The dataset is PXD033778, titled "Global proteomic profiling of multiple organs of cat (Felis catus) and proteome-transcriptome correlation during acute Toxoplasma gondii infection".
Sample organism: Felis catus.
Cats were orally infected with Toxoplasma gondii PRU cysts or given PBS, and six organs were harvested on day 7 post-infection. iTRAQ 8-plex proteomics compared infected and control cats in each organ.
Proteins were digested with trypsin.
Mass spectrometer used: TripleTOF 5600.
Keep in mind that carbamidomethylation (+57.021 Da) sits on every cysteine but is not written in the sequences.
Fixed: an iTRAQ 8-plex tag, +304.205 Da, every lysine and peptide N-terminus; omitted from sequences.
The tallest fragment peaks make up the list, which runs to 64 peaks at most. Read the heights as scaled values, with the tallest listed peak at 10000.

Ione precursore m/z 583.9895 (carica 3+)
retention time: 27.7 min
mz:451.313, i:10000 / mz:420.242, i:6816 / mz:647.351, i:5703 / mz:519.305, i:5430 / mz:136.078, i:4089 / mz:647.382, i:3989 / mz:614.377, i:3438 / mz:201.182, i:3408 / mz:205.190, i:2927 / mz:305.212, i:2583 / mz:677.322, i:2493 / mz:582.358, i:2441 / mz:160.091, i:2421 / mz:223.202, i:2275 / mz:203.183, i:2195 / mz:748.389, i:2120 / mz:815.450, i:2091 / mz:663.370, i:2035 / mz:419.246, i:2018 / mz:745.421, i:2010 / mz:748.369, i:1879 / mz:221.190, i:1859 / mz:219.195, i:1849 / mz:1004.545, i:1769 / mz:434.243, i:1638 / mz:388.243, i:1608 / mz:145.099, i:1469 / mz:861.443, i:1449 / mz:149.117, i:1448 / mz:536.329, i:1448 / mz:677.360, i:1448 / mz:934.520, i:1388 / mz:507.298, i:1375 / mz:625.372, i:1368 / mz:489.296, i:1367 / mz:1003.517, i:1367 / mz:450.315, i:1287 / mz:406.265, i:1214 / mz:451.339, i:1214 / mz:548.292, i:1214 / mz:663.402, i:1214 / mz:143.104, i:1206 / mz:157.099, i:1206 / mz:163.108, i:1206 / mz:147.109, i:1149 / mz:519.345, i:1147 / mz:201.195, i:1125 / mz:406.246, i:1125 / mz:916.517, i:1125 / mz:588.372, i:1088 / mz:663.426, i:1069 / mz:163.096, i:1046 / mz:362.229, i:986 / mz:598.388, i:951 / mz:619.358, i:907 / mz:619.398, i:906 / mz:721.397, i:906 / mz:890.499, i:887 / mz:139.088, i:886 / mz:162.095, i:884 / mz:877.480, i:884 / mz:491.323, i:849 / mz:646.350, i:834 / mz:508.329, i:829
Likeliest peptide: DVQVSTAYMK 0.99
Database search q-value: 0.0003
Protein: TPD52 like 2 (TPD52L2, A0ABI7WT49)
Protein positions: 99-108
Organism: Felis catus
Neutral mass: 1748.947 Da
What each peak is: imm(Y) at 136.078, intact tag at 305.212, b1 at 420.242, y1 at 451.313, a2 at 491.323, b2 at 519.305, y2 at 582.358, y3 at 745.421, b5-H2O at 815.450, b6-H2O at 916.517, b6 at 934.520, y6 at 1004.545